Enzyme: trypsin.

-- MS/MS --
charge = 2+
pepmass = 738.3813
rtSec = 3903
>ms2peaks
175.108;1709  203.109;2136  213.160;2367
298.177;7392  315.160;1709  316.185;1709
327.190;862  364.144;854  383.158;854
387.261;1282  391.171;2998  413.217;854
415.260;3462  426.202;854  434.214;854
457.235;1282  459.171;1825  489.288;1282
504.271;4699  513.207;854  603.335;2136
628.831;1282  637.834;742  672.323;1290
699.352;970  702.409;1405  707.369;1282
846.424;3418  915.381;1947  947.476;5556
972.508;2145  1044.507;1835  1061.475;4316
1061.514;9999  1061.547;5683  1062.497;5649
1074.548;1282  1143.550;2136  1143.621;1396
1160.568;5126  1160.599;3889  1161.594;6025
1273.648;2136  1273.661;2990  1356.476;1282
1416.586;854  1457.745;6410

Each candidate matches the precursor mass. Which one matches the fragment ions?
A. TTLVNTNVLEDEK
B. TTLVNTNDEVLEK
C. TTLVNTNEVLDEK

TTLVNTNEVLDEK, labeled C. How many b and y ions does each candidate match? 7 for A, 7 for B and 10 for C.

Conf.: firm
Interpreted peaks: 175.108 = a2 | 213.160 = internal LV | 298.177 = b3-18 | 316.185 = b3 | 387.261 = a4 | 415.260 = b4 | 504.271 = y4 | 603.335 = y5 | 628.831 = y11-17^2 | 846.424 = y7 | 947.476 = y8 | 972.508 = b9 | 1061.514 = y9 | 1143.550 = y10-17 | 1160.568 = y10 | 1273.661 = y11